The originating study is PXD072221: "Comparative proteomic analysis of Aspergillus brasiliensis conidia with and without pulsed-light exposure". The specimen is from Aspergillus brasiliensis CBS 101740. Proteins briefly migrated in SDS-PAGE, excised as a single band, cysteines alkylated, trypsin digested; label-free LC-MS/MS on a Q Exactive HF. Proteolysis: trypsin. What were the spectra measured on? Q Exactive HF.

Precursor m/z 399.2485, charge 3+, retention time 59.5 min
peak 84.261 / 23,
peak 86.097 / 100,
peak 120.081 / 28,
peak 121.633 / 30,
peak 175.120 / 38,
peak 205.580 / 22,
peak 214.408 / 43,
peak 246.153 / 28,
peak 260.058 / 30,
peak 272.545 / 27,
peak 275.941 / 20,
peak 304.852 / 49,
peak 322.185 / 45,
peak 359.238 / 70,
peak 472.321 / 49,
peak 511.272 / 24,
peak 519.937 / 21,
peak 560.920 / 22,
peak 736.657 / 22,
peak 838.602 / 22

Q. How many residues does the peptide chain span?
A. A total of 11 residues.

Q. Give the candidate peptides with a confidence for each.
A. {"AIHVFGVLLAR": 0.99}

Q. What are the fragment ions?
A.
y1 175.120
y2 246.153
y3 359.238
y4 472.321
b3 322.185
imm. L/I 86.097
imm. F 120.081

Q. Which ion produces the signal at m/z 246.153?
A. m/z 246.153: y2, the last 2 residues (AR), charge 1+.

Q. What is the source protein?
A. TATA-binding protein interacting (TIP20) domain-containing protein (ASPBRDRAFT_111874, A0A1L9V0S9), residues 408 to 418.

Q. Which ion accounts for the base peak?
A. Peak m/z 86.097 -> imm. L/I: the immonium ion of leucine or isoleucine.

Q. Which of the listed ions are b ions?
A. b3.